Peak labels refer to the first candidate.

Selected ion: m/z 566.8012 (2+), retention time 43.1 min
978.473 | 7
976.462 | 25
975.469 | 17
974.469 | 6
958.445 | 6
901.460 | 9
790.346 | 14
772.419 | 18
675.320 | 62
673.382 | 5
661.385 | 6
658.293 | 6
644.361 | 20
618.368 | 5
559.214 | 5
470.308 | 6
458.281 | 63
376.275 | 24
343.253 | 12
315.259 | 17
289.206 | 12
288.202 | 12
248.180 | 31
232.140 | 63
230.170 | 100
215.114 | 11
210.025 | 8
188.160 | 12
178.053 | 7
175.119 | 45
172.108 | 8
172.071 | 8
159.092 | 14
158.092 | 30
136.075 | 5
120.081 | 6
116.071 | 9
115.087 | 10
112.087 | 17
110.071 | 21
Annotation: 175.119 is y1 | 232.140 is y2 | 675.320 is y5 | 790.346 is y6 | 343.253 is b1 | 458.281 is b2 | 644.361 is b3 | 772.419 is b4 | 901.460 is b5 | 158.092 is y1-NH3 | 215.114 is y2-NH3 | 658.293 is y5-NH3 | 315.259 is a1 | 559.214 is internal-DWQE | 112.087 is imm(R-NH3) | 159.092 is imm(W) | 230.170 is cleaved tag
Interpretation: [+229.1629]-IDWQEGR (99%)
Precursor mass error: +0.3 ppm
Matched intensity: 66%
Bonds covered: 6 of 6
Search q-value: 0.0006
Measured neutral mass: 1131.588 Da

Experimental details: Proteins were proteolysed with trypsin.